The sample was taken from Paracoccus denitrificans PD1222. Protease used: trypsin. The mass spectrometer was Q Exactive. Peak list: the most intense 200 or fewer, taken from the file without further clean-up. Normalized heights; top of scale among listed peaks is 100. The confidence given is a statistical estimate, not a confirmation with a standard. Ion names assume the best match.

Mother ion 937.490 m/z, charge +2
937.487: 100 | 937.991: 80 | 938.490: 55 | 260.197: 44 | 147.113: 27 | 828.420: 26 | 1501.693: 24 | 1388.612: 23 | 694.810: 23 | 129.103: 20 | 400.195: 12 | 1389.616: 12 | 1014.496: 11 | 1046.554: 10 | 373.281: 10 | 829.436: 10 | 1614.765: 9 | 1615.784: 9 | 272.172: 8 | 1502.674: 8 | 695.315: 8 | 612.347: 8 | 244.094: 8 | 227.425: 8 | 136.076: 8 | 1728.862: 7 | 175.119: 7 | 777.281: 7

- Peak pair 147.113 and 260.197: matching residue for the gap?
  A difference of 113.084 is observed; it matches leucine or isoleucine (L/I), residue mass 113.084.

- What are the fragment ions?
  m/z 147.113: y_1
m/z 260.197: y_2
m/z 373.281: y_3
m/z 1046.554: y_9
m/z 400.195: b_3
m/z 612.347: b_5
m/z 828.420: b_7
m/z 1388.612: b_12
m/z 694.810: b_12++
m/z 1501.693: b_13
m/z 1614.765: b_14
m/z 129.103: y_1-H2O
m/z 937.487: prec++
m/z 244.094: QD internal
m/z 695.315: b_12++ M+1
m/z 937.991: prec++ M+1
m/z 938.490: prec++ M+2
m/z 1389.616: b_12 M+1

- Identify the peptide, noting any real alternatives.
  RQDIVTDGEMQDLILK - 0.99

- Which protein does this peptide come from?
  Aspartyl/glutamyl-tRNA(Asn/Gln) amidotransferase subunit C (gatC, A1AZJ3), residues 63 to 78.

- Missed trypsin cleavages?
  The chain stayed uncut after R1, which makes 1.

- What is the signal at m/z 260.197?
  m/z 260.197: y_2, the last 2 residues (LK), charge 1+.

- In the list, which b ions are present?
  b3, b5, b7, b12, b13 and b14.